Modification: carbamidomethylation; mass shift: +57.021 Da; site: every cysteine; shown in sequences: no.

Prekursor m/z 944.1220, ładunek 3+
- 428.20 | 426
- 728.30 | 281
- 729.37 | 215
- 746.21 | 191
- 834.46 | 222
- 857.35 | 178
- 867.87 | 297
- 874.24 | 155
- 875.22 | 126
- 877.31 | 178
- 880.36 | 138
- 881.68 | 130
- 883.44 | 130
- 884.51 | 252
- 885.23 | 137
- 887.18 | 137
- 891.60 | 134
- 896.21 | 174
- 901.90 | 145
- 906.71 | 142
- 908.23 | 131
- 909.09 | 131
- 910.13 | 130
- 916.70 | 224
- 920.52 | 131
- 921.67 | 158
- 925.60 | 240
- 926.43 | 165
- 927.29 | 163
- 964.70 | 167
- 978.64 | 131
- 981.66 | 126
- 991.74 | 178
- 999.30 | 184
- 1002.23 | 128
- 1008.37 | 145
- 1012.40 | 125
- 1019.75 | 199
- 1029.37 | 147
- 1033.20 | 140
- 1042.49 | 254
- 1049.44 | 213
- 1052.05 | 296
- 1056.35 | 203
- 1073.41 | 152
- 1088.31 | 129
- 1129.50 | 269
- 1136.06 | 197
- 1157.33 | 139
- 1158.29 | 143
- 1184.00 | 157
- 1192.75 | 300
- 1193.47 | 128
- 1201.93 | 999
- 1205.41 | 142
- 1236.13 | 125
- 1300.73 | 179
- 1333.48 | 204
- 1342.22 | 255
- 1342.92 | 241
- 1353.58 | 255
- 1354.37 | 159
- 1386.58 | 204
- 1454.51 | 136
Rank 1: IVEYLQSYDEITAM(ox)TGDGVNDAPALK via the M+1 peak [90%]
PTMs: oxidation on M14
Molecular formula: C123H193N29O45S
Share of listed intensity explained: 30%
Precursor neutral mass: 2829.344 Da (M+1 peak)
Order taken from the database: I1-Q6, S7-I11, A13-T15, G16-D17, N20-A22, P23-L25
Assignments:
ion	m/z
y(4)	428.20
y(7)	728.30
b(6)	746.21
y(9)	884.51
y(10) or y(19)++	999.30
b(18)++	1002.23
y(20)++ or b(19)-H2O++	1042.49
y(11)	1056.35
y(12) or b(21)-H2O++	1157.33
b(22)++	1201.93
b(25)++	1342.22
b(11)	1353.58
b(12)	1454.51

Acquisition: Digest: trypsin. Spectra were acquired by CID fragmentation. Fragment masses are of low resolution, good to about 0.5 m/z.